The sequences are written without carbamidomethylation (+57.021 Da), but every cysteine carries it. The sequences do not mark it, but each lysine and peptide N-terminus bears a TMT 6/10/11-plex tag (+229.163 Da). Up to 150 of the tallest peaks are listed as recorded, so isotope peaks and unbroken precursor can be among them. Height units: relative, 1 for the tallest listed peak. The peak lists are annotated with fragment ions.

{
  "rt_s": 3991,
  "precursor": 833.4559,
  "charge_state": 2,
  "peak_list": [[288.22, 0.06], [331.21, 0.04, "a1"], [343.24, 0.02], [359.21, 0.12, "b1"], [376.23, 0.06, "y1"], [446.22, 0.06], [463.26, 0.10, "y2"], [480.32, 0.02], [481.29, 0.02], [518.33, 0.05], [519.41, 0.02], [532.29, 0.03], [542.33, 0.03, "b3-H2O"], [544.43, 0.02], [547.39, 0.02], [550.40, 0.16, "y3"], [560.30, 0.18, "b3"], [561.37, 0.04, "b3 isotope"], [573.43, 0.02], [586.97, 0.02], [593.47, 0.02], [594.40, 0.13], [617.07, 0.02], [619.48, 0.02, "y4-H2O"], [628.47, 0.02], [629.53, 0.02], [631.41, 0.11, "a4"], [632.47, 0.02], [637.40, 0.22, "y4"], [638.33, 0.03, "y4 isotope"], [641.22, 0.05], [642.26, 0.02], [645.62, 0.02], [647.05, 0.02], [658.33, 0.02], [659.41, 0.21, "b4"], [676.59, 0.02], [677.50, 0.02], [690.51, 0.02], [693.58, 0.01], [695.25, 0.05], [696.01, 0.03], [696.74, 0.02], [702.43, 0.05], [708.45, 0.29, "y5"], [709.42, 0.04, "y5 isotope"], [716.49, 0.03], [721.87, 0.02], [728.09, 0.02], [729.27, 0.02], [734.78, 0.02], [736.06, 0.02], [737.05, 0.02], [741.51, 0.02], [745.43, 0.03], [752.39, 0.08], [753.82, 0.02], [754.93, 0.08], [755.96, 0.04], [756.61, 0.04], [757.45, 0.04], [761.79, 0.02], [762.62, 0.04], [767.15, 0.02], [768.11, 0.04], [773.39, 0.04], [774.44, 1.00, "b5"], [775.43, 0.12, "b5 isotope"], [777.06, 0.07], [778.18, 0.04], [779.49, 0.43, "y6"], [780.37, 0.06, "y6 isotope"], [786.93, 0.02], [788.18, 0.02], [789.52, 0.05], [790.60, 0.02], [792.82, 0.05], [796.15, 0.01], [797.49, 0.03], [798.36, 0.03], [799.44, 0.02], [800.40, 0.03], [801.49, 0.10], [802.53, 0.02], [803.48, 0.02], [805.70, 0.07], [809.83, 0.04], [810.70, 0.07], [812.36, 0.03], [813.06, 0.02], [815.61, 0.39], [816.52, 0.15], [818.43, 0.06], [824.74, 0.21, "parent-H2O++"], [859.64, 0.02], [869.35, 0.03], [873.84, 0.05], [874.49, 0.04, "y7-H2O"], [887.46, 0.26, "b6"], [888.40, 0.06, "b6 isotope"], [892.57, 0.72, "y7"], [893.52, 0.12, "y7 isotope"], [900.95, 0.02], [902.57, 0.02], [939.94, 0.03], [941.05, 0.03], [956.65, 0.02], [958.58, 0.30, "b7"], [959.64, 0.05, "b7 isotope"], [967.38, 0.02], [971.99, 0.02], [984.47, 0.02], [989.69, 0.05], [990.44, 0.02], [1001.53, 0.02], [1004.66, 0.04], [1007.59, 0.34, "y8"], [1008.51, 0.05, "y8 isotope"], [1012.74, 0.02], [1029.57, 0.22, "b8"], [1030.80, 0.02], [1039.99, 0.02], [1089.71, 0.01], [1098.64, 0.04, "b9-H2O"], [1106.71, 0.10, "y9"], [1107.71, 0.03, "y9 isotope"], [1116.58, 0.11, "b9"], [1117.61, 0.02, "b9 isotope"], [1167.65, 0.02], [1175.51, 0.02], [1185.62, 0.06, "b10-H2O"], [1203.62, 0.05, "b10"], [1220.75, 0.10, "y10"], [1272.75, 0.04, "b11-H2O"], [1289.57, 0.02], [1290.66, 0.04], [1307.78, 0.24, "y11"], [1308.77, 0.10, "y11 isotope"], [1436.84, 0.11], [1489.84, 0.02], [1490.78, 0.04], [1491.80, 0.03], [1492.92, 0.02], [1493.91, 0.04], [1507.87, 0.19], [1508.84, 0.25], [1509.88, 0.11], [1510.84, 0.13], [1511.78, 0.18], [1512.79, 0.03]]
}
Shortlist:
1) ESNVDIAASSSK, 99%
Modified residues: only the fixed ones | Elemental formula: C64[13C]8H122N16[15N]2O26 | Theoretical neutral mass: 1664.8987 Da | Precursor error: -0.9 ppm | Explained intensity: 58% | Backbone bonds with an ion: 11 of 11 | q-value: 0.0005 | Protein: Glucose-6-phosphate exchanger SLC37A2 (Slc37a2, Q9WU81) | Neutral mass: 1664.897 Da

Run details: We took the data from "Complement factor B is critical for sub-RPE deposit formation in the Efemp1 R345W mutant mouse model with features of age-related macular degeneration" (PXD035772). Organism of origin: Mus musculus. Proteolytic enzyme: trypsin. Mass spectrometer Orbitrap Fusion Lumos, fragmentation CID. Fragments were measured at unit resolution, so match them within 0.5 m/z.